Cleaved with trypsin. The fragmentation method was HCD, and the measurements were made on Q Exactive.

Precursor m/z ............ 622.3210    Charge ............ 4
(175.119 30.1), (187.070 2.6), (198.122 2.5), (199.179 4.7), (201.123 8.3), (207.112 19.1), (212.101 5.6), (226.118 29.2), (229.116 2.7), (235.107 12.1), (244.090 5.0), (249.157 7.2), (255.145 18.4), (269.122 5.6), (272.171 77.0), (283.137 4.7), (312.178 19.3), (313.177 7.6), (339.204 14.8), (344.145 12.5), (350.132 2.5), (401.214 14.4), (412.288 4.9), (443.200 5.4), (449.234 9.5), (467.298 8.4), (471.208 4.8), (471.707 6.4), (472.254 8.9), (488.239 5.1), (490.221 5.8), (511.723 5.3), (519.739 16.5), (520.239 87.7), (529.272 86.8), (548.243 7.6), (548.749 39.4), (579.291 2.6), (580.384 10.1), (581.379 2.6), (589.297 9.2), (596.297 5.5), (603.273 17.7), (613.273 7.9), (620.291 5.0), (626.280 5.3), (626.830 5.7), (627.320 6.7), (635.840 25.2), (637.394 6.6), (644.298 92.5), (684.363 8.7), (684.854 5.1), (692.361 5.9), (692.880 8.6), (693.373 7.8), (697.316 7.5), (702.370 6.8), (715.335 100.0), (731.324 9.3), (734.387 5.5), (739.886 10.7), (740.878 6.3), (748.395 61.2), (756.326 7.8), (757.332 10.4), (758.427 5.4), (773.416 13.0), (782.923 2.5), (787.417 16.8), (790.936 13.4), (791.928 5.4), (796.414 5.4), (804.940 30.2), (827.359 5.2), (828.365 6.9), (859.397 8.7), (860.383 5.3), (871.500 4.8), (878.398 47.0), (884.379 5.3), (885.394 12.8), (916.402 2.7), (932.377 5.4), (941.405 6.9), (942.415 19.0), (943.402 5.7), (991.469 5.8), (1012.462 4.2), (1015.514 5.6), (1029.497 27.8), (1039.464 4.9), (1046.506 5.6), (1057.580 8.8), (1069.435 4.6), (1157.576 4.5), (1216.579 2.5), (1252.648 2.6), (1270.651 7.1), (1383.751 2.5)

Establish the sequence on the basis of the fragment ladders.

The precursor at m/z 622.3210 with charge 4+ has a neutral mass of 2485.255 Da.

Start at 19.018 (water plus a proton) and follow the y series from the C-terminus:
y1 175.119: +156.101 = R
y2 272.171: +97.052 = P
y4 472.254: +200.083 = a gap (could be A + E, in either order)
y5 529.272: +57.018 = G
y6 644.298: +115.026 = a gap consistent with D
y7 715.335: +71.037 = A
y8 878.398: +163.063 = Y
y9 991.469: +113.071 = L/I
y11 1216.579: +225.110 = a gap (could be P + Q, in either order)
Last y ion to MH+: 1269.68 = unidentified residues

b ladder from the N-terminus, baseline proton = 1.007:
b? 401.214: +400.207 = unidentified residues
b? 488.239: +87.025 = S
b? 603.273: +115.034 = D
b? 731.324: +128.051 = Q
b? 859.397: +128.073 = Q
b? 916.402: +57.005 = G
b? 1029.497: +113.095 = L/I
b? 1157.576: +128.079 = K
b? 1270.651: +113.075 = L/I

That gives [gap 400.207]SDQQGLKL[gap 225.110]LYA[gap 115.026]G[gap 200.083]PR; these steps do not settle the rest. L = Leu or Ile.

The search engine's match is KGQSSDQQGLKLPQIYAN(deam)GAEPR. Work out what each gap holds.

- KGQS: calculated 400.207, observed 400.207
- PQ: calculated 225.111, observed 225.110
- N(deam): calculated 115.027, observed 115.026
- AE: calculated 200.080, observed 200.083
Whole peptide: calculated 2485.256 Da, measured 2485.255.

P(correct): 0.99
Fragment assignments:
mz,ion
175.12,y1
187.07,AN(deam) internal
198.12,PQ-CO internal
207.11,YA-CO internal
226.12,PQ internal
235.11,YA internal
255.15,y2-NH3
272.17,y2
339.20,LPQ internal
350.13,YAN(deam) internal
401.21,b4
412.29,GLKL internal
467.30,KLPQ internal
472.25,y4
488.24,b5
529.27,y5
579.29,b11++
603.27,b6
626.28,y6-H2O
626.83,b12-H2O++
627.32,b12-NH3++
635.84,b12++
644.30,y6
684.36,b13++
697.32,y7-H2O
715.34,y7
731.32,b7
739.89,b14-NH3++
748.40,b14++
796.41,b15-NH3++
804.94,b15++
859.40,b8
860.38,y8-H2O
878.40,y8
916.40,b9
991.47,y9
1012.46,b10-NH3
1029.50,b10
1157.58,b11
1216.58,y11
1252.65,b12-H2O
1270.65,b12